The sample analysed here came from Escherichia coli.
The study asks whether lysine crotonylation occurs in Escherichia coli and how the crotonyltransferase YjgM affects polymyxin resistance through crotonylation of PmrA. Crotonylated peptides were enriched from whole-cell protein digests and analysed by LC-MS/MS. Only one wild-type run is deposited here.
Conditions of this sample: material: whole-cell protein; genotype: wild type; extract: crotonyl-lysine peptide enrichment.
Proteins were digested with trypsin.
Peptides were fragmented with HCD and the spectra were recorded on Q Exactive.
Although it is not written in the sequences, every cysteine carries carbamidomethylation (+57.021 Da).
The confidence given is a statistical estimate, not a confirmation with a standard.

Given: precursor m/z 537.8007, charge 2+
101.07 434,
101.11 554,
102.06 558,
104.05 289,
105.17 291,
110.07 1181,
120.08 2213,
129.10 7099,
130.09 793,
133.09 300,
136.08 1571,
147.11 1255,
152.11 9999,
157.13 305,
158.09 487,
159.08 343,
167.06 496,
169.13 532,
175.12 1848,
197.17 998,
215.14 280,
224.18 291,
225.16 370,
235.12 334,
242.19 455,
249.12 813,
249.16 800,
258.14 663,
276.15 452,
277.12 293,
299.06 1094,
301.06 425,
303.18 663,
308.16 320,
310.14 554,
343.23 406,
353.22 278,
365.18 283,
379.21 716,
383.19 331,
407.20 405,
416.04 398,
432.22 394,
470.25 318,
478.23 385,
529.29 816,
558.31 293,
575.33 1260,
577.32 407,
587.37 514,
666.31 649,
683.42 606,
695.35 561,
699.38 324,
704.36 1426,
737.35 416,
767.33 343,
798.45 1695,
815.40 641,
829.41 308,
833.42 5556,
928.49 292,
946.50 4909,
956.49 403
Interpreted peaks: 175.12 is y(1) | 379.21 is y(3) | 575.33 is y(4) | 833.42 is y(6) | 946.50 is y(7) | 242.19 is b(2) | 158.09 is y(1)-NH3 | 558.31 is y(4)-NH3 | 815.40 is y(6)-H2O | 928.49 is y(7)-H2O | 224.18 is b(2)-H2O | 225.16 is b(2)-NH3 | 353.22 is b(3)-H2O | 101.11 is a(1) | 343.23 is a(3) | 529.29 is precursor-NH3++ | 365.18 is internal-EK[Crotonyl]G-H2O | 383.19 is internal-EK[Crotonyl]G | 102.06 is immonium E | 120.08 is immonium F
Match: KLEEK[Crotonyl]GFR
Probability: 0.99
Other possibilities: nothing close
Mods: crotonylation on K5 | Backbone bonds with an ion: 5 of 7 | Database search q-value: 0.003 | Protein: Bifunctional protein PutA (putA, P09546) | Residues: 274-281 | Taxon: Escherichia coli | Precursor neutral mass: 1073.587 Da